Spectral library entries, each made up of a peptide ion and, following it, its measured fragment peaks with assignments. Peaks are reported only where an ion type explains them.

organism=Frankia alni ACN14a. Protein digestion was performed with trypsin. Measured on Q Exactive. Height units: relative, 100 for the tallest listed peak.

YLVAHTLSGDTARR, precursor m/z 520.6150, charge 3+
> (110.072, 24) "imm(H)"
> (136.076, 82) "imm(Y)"
> (175.119, 33) "y1"
> (187.144, 9) "TL-CO internal"
> (197.128, 18) "TL-H2O internal"
> (209.104, 13) "AH internal"
> (215.139, 7) "TL internal"
> (239.114, 6) "HT internal"
> (249.160, 86) "a2"
> (252.156, 23) "y4++"
> (277.155, 50) "b2"
> (308.170, 6) "VAH internal"
> (376.224, 7) "b3"
> (395.542, 12) "y11+++"
> (428.565, 12) "y12+++"
> (438.238, 9) "y8++"
> (466.260, 11) "y13+++"
> (488.763, 40) "y9++"
> (503.304, 17) "y4"
> (514.944, 7) "precursor-NH3+++"
> (548.286, 11) "y10-H2O++"
> (548.781, 11) "y10-NH3++"
> (557.291, 49) "y10++"
> (583.805, 8) "y11-H2O++"
> (584.302, 12) "y11-NH3++"
> (592.810, 72) "y11++"
> (633.341, 11) "y12-H2O++"
> (633.835, 11) "y12-NH3++"
> (642.344, 100) "y12++"
> (685.364, 10) "b6"
> (698.888, 17) "y13++"
Posterior probability: 0.99

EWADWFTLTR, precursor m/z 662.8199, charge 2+
> (102.055, 6) "a1"
> (120.081, 10) "imm(F)"
> (158.093, 3) "y1-NH3"
> (159.077, 4) "AD-CO internal"
> (159.092, 57) "imm(W)"
> (175.119, 34) "y1"
> (187.071, 6) "AD internal"
> (215.139, 4) "TL internal"
> (259.140, 8) "y2-NH3"
> (274.119, 7) "DW-CO internal"
> (276.167, 21) "y2"
> (288.134, 48) "a2"
> (298.119, 72) "b2-H2O"
> (302.113, 9) "DW internal"
> (316.129, 15) "b2"
> (369.155, 19) "b3-H2O"
> (372.224, 4) "y3-NH3"
> (373.151, 8) "WAD internal"
> (389.251, 20) "y3"
> (403.714, 5) "y6-NH3++"
> (473.271, 3) "y4-NH3"
> (484.182, 18) "b4-H2O"
> (490.298, 63) "y4"
> (619.357, 6) "y5-H2O"
> (620.345, 4) "y5-NH3"
> (637.367, 100) "y5"
> (670.261, 10) "b5-H2O"
> (823.446, 72) "y6"
> (920.464, 3) "y7-H2O"
> (938.474, 60) "y7"
> (991.502, 4) "y8-H2O"
> (1009.511, 78) "y8"
Posterior probability: 0.99

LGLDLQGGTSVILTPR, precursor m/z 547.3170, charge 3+
> (143.118, 16) "a2"
> (158.092, 12) "y1-NH3"
> (171.113, 19) "b2"
> (175.119, 63) "y1"
> (255.146, 23) "y2-NH3"
> (272.172, 30) "y2"
> (286.141, 14) "GLD internal"
> (373.221, 57) "y3"
> (399.225, 18) "b4"
> (468.295, 20) "y4-H2O"
> (486.304, 100) "y4"
> (599.388, 98) "y5"
> (698.458, 18) "y6"
> (785.490, 13) "y7"
> (924.485, 16) "b10-H2O"
Posterior probability: 0.99

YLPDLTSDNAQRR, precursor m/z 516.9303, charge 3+
> (136.076, 59) "imm(Y)"
> (175.120, 19) "y1"
> (185.092, 8) "PD-CO internal"
> (187.145, 4) "LT-CO internal"
> (213.087, 17) "PD internal"
> (215.139, 4) "LT internal"
> (249.160, 46) "a2"
> (277.155, 8) "b2"
> (322.683, 17) "y5++"
> (326.171, 5) "LPD internal"
> (330.166, 3) "DLT internal"
> (423.714, 4) "y7++"
> (424.881, 25) "y11+++"
> (474.236, 12) "y8++"
> (521.773, 3) "y9-H2O++"
> (522.270, 3) "y9-NH3++"
> (530.779, 51) "y9++"
> (579.785, 3) "y10-NH3++"
> (588.292, 37) "y10++"
> (627.814, 3) "y11-H2O++"
> (628.305, 6) "y11-NH3++"
> (636.818, 100) "y11++"
> (644.355, 4) "y5"
> (829.399, 3) "y7-NH3"
> (930.441, 3) "y8-NH3"
Posterior probability: 0.99

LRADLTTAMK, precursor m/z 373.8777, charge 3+
> (84.081, 19) "imm(K-NH3)"
> (86.097, 91) "imm(L/I)"
> (104.053, 17) "imm(M)"
> (127.087, 5) "b2-NH3++"
> (129.102, 34) "y1-H2O"
> (130.086, 20) "y1-NH3"
> (145.097, 7) "TA-CO internal"
> (147.113, 36) "y1"
> (173.092, 10) "TA internal"
> (228.632, 8) "b4++"
> (253.167, 9) "b2-NH3"
> (270.192, 5) "b2"
> (278.153, 25) "y2"
> (335.697, 5) "b6++"
> (349.190, 18) "y3"
> (450.238, 28) "y4"
> (456.256, 100) "b4"
> (551.284, 10) "y5"
> (569.341, 32) "b5"
> (652.377, 6) "b6-H2O"
Posterior probability: 0.99

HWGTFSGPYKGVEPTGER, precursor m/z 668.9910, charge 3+
> (159.091, 17) "imm(W)"
> (175.119, 37) "y1"
> (296.151, 37) "a2"
> (324.146, 36) "b2"
> (486.756, 7) "y9++"
> (559.283, 55) "y5"
> (616.812, 7) "y11++"
> (645.325, 10) "y12++"
> (688.326, 21) "y6"
> (688.843, 10) "y13++"
> (755.327, 8) "b7-H2O"
> (762.372, 8) "y14++"
> (773.334, 21) "b7"
> (787.395, 16) "y7"
> (832.408, 8) "y16-H2O++"
> (841.415, 48) "y16++"
> (844.416, 100) "y8"
> (934.451, 27) "y17++"
> (972.511, 20) "y9"
> (1005.463, 10) "a9"
> (1033.455, 19) "b9"
> (1135.569, 8) "y10"
> (1232.635, 9) "y11"
> (1289.661, 6) "y12"
> (1376.673, 7) "y13"
Posterior probability: 0.99